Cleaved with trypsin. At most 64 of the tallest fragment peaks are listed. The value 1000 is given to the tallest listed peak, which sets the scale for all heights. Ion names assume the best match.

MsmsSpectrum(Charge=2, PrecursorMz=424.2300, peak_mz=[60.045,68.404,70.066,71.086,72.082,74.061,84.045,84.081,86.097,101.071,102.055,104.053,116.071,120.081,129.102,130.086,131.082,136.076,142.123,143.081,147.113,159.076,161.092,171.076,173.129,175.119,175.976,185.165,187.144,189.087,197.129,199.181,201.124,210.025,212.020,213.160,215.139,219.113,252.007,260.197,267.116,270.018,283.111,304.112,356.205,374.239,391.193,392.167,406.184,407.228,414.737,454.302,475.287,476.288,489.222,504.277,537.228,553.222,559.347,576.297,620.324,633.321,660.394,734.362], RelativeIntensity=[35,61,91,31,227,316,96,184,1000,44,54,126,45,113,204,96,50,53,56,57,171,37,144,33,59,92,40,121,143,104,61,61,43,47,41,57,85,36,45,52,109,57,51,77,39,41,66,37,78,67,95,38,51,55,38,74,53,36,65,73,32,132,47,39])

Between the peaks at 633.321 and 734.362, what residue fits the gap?
Spacing 101.041 -> threonine (T), residue mass 101.048.

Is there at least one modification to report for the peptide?
None to report.

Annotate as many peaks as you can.
  60.05 imm S
  74.06 imm T
  84.05 imm E-H2O
  86.10 imm L/I
  102.06 imm E
  175.12 y1
  187.14 a2
  197.13 b2-H2O
  215.14 b2
  391.19 y3
  504.28 y4
  633.32 y5
  734.36 y6

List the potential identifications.
LTEISER 95%

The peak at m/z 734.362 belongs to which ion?
m/z 734.362 = y6; the last 6 residues (TEISER), charge 1+.

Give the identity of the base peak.
Assignment for m/z 86.097: imm L/I, i.e. the immonium ion of leucine or isoleucine.